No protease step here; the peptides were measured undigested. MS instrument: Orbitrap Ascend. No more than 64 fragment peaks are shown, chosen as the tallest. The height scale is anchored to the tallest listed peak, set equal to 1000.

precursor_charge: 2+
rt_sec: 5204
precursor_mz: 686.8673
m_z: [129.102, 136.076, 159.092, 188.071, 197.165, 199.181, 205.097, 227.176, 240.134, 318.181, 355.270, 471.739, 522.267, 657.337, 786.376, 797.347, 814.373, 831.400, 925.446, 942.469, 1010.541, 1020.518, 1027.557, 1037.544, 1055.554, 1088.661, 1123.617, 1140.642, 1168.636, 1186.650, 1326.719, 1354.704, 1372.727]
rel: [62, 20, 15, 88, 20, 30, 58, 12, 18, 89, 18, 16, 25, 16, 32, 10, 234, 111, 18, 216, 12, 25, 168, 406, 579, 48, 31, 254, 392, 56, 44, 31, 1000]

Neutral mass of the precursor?
A neutral mass of 1371.720 Da follows from (m/z − 1.00728) × 2.

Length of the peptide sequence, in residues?
It contains 10 residues.

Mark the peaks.
y1 = 205.097; y2 = 318.181; b4 = 522.267; b6 = 814.373; b7 = 942.469; b7²⁺ = 471.739; b8 = 1055.554; b9 = 1168.636; b6-NH3 = 797.347; b7-NH3 = 925.446; b8-H2O = 1037.544; a6 = 786.376; a8 = 1027.557; a9 = 1140.642; precursor = 1372.727; internal LL-CO = 199.181; internal LL = 227.176; internal KLL = 355.270; immonium Y = 136.076; immonium W = 159.092

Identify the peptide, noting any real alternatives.
RTYTYEKLLW (99%)

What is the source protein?
Catenin beta-1 (CTNNB1, P35222), residues 329 to 338.

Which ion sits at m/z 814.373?
The identity of the m/z 814.373 peak is b6: the first 6 residues (RTYTYE), charge 1+.